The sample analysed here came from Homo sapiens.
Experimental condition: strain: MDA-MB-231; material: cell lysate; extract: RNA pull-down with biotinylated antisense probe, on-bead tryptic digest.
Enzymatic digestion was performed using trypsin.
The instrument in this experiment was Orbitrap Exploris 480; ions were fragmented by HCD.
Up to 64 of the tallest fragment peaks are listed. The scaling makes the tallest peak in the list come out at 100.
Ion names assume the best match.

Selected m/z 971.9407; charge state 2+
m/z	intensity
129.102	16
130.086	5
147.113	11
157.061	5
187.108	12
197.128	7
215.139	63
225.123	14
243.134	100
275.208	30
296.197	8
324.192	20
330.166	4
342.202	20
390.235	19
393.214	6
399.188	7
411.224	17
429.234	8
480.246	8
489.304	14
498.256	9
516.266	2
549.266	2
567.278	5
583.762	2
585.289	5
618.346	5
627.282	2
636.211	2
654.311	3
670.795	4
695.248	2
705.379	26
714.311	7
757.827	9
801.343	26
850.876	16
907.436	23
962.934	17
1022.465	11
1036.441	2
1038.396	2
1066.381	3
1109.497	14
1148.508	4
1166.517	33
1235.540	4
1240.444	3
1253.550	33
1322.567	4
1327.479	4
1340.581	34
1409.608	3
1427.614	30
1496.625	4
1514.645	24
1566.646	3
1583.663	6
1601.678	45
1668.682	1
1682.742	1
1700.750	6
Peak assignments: 147.113 = y1; 275.208 = y2; 390.235 = y3; 489.304 = y4; 618.346 = y5; 705.379 = y6; 907.436 = y8; 1022.465 = y9; 1109.497 = y10; 1166.517 = y11; 583.762 = y11(2+); 1253.550 = y12; 627.282 = y12(2+); 1340.581 = y13; 670.795 = y13(2+); 1427.614 = y14; 714.311 = y14(2+); 1514.645 = y15; 757.827 = y15(2+); 1601.678 = y16; 801.343 = y16(2+); 1700.750 = y17; 850.876 = y17(2+); 243.134 = b2; 342.202 = b3; 429.234 = b4; 516.266 = b5; 1036.441 = b11; 1668.682 = b17; 129.102 = y1-H2O; 130.086 = y1-NH3; 1148.508 = y11-H2O; 1235.540 = y12-H2O; 1322.567 = y13-H2O; 1409.608 = y14-H2O; 1496.625 = y15-H2O; 1583.663 = y16-H2O; 1682.742 = y17-H2O; 225.123 = b2-H2O; 324.192 = b3-H2O; 411.224 = b4-H2O; 498.256 = b5-H2O; 585.289 = b6-H2O; 215.139 = a2; 962.934 = p-H2O(2+); 187.108 = internal VS
Best hit: ELVSSSSSGSDSDSEVDKK (99%)
Modifications: none
Chemical formula: C76H127N21O38
Calculated monoisotopic mass: 1941.8651 Da
Share of listed intensity explained: 91%
Backbone bonds with an ion: 16 of 18
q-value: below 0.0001
Taxon: Homo sapiens
Order not fixed by the main ion series: E1-L2, S12-D13